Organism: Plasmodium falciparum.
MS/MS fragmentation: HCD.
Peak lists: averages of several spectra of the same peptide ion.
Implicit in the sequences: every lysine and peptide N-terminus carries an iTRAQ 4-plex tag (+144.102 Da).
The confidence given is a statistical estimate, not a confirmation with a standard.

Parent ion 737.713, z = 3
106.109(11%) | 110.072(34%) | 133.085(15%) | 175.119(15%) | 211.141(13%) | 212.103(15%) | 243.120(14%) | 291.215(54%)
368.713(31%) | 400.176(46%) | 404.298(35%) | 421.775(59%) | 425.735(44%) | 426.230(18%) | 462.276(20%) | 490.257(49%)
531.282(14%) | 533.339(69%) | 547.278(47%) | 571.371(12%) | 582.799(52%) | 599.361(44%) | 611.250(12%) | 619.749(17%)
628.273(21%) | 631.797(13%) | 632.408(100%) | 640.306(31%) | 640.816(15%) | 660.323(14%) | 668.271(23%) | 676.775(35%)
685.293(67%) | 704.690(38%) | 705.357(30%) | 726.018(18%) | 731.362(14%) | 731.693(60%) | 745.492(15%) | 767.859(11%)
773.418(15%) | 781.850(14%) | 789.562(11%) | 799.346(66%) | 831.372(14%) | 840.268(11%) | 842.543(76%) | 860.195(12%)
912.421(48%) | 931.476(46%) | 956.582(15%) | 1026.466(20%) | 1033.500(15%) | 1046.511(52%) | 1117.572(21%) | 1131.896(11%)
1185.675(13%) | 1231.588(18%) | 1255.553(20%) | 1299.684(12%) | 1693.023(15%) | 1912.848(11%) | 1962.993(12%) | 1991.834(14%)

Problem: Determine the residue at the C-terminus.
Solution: K, that is, lysine.

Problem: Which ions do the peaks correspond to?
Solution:
mz,ion
110.072,imm(H)
211.141,internal PI
212.103,internal NP
291.215,y(1)
400.176,b(6)^2
404.298,y(2)
421.775,y(6)^2
533.339,y(3)
628.273,b(10)^2
632.408,y(4)
668.271,b(5)-NH3
676.775,b(11)-NH3^2
685.293,b(5)
745.492,y(5)
781.850,b(13)-NH3^2
799.346,b(6)
831.372,b(14)-NH3^2
842.543,y(6)
912.421,b(7)
956.582,y(7)
1026.466,b(8)
1255.553,b(10)
1299.684,y(10)

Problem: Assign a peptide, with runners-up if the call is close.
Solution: HSSDNNINNDNPIVEIK (0.99)